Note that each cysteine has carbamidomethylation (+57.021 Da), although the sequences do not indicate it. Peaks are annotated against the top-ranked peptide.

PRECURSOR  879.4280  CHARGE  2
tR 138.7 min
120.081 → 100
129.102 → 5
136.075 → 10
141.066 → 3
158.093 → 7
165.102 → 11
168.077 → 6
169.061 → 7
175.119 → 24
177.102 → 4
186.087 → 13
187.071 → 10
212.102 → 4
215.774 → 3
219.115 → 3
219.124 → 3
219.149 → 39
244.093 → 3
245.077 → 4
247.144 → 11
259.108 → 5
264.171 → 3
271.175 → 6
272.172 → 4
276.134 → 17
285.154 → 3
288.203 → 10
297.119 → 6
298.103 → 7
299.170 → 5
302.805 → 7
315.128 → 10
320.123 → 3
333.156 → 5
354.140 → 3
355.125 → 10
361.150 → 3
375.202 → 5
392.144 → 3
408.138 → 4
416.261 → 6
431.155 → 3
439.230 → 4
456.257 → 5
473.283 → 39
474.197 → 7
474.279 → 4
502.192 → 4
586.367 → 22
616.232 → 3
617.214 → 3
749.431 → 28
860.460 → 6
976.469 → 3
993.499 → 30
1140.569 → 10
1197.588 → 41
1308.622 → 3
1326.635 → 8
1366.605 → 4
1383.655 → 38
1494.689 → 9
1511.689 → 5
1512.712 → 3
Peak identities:
m/z 175.119: y1 +R
m/z 288.203: y2 +I
m/z 416.261: y3 +Q
m/z 473.283: y4 +G
m/z 586.367: y5 +L
m/z 749.431: y6 +Y
m/z 993.499: y8 +DE
m/z 1140.569: y9 +F
m/z 1197.588: y10 +G
m/z 1326.635: y11 +E
m/z 1383.655: y12 +G
m/z 247.144: b2 +VF
m/z 375.202: b3 +Q
m/z 158.093: y1-NH3
m/z 271.175: y2-NH3
m/z 456.257: y4-NH3
m/z 860.460: y7-H2O
m/z 976.469: y8-NH3
m/z 1308.622: y11-H2O
m/z 1494.689: y13-NH3
m/z 219.149: a2
m/z 169.061: internal GE-H2O
m/z 186.087: internal QG
m/z 187.071: internal GE
m/z 244.093: internal GEG
m/z 245.077: internal DE
m/z 276.134: internal FQ
m/z 297.119: internal QGE-H2O
m/z 299.170: internal LGQ
m/z 315.128: internal QGE
m/z 320.123: internal GFD
m/z 333.156: internal FQG
m/z 392.144: internal FDE
m/z 408.138: internal DEY
m/z 120.081: imm F
m/z 136.075: imm Y
Potential peptides:
  VFQGEGFDEYLGQIR | 0.99
Chemical formula: C80H116N20O25
Error: -0.3 ppm
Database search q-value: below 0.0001
Protein match: Ribosomal RNA large subunit methyltransferase E (rlmE, B4F2B2)
Position in protein: 165-179
Species: Proteus mirabilis
Precursor neutral mass: 1756.841 Da
Stretches of unproven order: V1-F2, D8-E9

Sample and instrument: The study's record names Candida albicans and Proteus mirabilis HI4320. Enzyme used for proteolysis: trypsin. Recorded on Q Exactive HF.